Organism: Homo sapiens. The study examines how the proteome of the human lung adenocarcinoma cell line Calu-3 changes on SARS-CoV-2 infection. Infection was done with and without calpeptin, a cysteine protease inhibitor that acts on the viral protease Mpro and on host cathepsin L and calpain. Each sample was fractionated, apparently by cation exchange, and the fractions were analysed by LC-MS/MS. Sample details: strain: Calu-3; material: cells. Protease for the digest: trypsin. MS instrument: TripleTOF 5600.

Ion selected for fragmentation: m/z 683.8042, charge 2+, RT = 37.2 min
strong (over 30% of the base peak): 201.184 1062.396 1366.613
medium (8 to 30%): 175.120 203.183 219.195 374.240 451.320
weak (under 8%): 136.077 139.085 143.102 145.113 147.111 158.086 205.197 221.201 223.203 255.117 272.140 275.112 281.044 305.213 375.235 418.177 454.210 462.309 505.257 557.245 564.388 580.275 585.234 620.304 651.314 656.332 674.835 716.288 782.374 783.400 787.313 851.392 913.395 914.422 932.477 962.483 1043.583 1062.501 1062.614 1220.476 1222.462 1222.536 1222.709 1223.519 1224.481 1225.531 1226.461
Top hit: (+304.21)-C(+45.99)MMAQYNR (very high, 98%)
Modified residues: an iTRAQ 8-plex tag on the N-terminus and methylthio (MMTS) blocking on C1
Monoisotopic mass: 1365.5969 Da
Precursor mass error: -2.2 ppm
Backbone bonds with an ion: 5 of 7
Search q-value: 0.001
Source protein: Stress-induced-phosphoprotein 1 (STIP1, P31948)
Position in protein: 471-478
Measured neutral mass: 1365.594 Da
Residues the ladder does not order: Q5-N7
Ions assigned: 136.077 (immonium Y) | 175.120 (y_1+) | 272.140 (y_2-NH3+) | 305.213 (tag ion) | 454.210 (b_1+) | 557.245 (a_2+) | 580.275 (y_4+) | 651.314 (y_5+) | 716.288 (b_3+) | 782.374 (y_6+) | 787.313 (b_4+) | 913.395 (y_7+)